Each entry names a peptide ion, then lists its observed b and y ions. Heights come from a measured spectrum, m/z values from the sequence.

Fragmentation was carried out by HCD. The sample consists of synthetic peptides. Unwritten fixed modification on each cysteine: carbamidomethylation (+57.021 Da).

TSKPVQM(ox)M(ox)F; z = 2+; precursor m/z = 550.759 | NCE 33
166.086 | 381 <y1>
189.087 | 603 <b2>
313.122 | 952 <y2>
317.182 | 302 <b3>
321.184 | 476 <b6²⁺>
394.702 | 905 <b7²⁺>
414.235 | 79 <b4>
460.157 | 746 <y3>
468.220 | 95 <b8²⁺>
513.303 | 206 <b5>
588.216 | 206 <y4>
641.362 | 587 <b6>
784.337 | 1000 <y6>
788.397 | 651 <b7>
912.432 | 524 <y7>
999.464 | 159 <y8>

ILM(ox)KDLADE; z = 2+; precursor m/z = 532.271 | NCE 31
148.060 | 750 <y1>
227.175 | 400 <b2>
263.087 | 770 <y2>
334.124 | 70 <y3>
374.211 | 100 <b3>
458.744 | 130 <b8²⁺>
475.729 | 280 <y8²⁺>
617.333 | 290 <b5>
690.330 | 740 <y6>
730.417 | 130 <b6>
801.454 | 170 <b7>
837.366 | 1000 <y7>
916.481 | 140 <b8>
950.450 | 480 <y8>

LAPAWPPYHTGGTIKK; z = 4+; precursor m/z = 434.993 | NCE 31
147.113 | 380 <y1>
185.128 | 250 <b2>
275.208 | 140 <y2>
281.168 | 40 <y8³⁺>
282.181 | 50 <b3>
302.195 | 20 <y6²⁺>
352.719 | 60 <y7²⁺>
353.218 | 70 <b4>
388.292 | 30 <y3>
400.224 | 160 <y11³⁺>
421.248 | 180 <y8²⁺>
462.251 | 30 <y12³⁺>
489.340 | 10 <y4>
502.780 | 70 <y9²⁺>
518.281 | 50 <y14³⁺>
539.298 | 130 <b5>
551.306 | 350 <y10²⁺>
599.833 | 1000 <y11²⁺>
603.382 | 140 <y6>
692.872 | 50 <y12²⁺>
704.430 | 170 <y7>
728.391 | 40 <y13²⁺>
841.489 | 90 <y8>
896.466 | 30 <b8>
1004.552 | 40 <y9>
1101.605 | 100 <y10>
1198.658 | 30 <y11>

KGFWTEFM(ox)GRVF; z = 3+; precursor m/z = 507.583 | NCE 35
166.086 | 480 <y1>
186.124 | 40 <b2>
260.139 | 20 <b4²⁺>
265.155 | 30 <y2>
313.160 | 60 <y5²⁺>
333.192 | 100 <b3>
386.694 | 140 <y6²⁺>
421.256 | 30 <y3>
451.215 | 100 <y7²⁺>
478.277 | 1000 <y4>
519.271 | 160 <b4>
620.319 | 140 <b5>
625.313 | 620 <y5>
628.798 | 30 <b10²⁺>
678.332 | 60 <b11²⁺>
749.362 | 370 <b6>
772.381 | 300 <y6>
896.430 | 110 <b7>
901.424 | 60 <y7>

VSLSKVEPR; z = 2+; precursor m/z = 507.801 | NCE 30
175.119 | 400 <y1>
187.108 | 330 <b2>
272.172 | 950 <y2>
314.692 | 140 <y5²⁺>
358.208 | 300 <y6²⁺>
387.224 | 110 <b4>
401.214 | 200 <y3>
414.751 | 510 <y7²⁺>
458.267 | 1000 <y8²⁺>
500.283 | 810 <y4>
515.319 | 50 <b5>
614.387 | 80 <b6>
628.378 | 480 <y5>
715.410 | 990 <y6>
743.430 | 230 <b7>
828.494 | 310 <y7>
915.526 | 160 <y8>

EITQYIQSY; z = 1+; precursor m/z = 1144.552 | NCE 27
182.081 | 40 <y1>
243.134 | 110 <b2>
344.182 | 60 <b3>
397.172 | 130 <y3>
472.240 | 330 <b4>
510.256 | 50 <y4>
635.304 | 1000 <b5>
673.319 | 70 <y5>
748.388 | 290 <b6>
801.378 | 40 <y6>
876.446 | 70 <b7>
902.425 | 20 <y7>
963.478 | 70 <b8>

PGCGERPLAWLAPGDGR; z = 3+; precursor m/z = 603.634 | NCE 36
155.081 | 150 <b2>
175.119 | 70 <y1>
232.140 | 1000 <y2>
251.124 | 370 <y5²⁺>
315.112 | 60 <b3>
329.142 | 20 <b6²⁺>
347.167 | 30 <y3>
377.669 | 20 <b7²⁺>
404.189 | 190 <y4>
434.211 | 80 <b8²⁺>
469.729 | 240 <b9²⁺>
501.242 | 980 <y5>
562.769 | 180 <b10²⁺>
572.279 | 590 <y6>
619.311 | 90 <b11²⁺>
654.862 | 60 <y12²⁺>
657.277 | 80 <b6>
685.363 | 330 <y7>
719.383 | 10 <y13²⁺>
747.894 | 150 <y14²⁺>
827.910 | 230 <y15²⁺>
856.420 | 760 <y16²⁺>
867.414 | 60 <b8>
871.442 | 110 <y8>
938.451 | 500 <b9>
942.479 | 90 <y9>
1055.563 | 10 <y10>
1124.531 | 270 <b10>
1152.616 | 100 <y11>
1237.615 | 40 <b11>
1308.652 | 40 <b12>